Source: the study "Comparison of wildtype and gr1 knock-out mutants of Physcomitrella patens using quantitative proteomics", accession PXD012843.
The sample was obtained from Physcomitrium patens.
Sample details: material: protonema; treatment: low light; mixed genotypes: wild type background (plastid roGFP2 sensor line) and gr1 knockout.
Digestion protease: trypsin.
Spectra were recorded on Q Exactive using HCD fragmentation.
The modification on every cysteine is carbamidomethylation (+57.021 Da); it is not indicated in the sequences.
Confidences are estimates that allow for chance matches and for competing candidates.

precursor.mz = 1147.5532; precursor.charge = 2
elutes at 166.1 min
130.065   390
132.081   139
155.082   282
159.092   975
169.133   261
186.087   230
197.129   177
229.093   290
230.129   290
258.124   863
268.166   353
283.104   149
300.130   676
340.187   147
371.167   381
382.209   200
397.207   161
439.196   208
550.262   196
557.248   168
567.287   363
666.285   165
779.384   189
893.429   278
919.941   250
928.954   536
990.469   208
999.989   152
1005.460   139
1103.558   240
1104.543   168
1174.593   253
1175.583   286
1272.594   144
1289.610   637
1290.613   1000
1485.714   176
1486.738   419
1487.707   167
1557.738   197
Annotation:
439.196	y3
1005.460	y9
155.082	b2
268.166	b3
397.207	b4
990.469	b9
1103.558	b10
1174.593	b11
1289.610	b12
1485.714	b14
1272.594	b12-17
919.941	b18-17(2+)
300.130	int ANN
340.187	int PLE
371.167	int ANNA
382.209	int PVAN
567.287	int PVANNA
159.092	immonium W
1290.613	b12 M+1
Sequence: GPLENLNDHLADPVANNAWAY
Match probability: 0.90
Mods: none
Formula: C102H148N28O33
Calculated monoisotopic mass: 2293.0764 Da
Precursor error: +6.7 ppm
Neutral mass: 2293.092 Da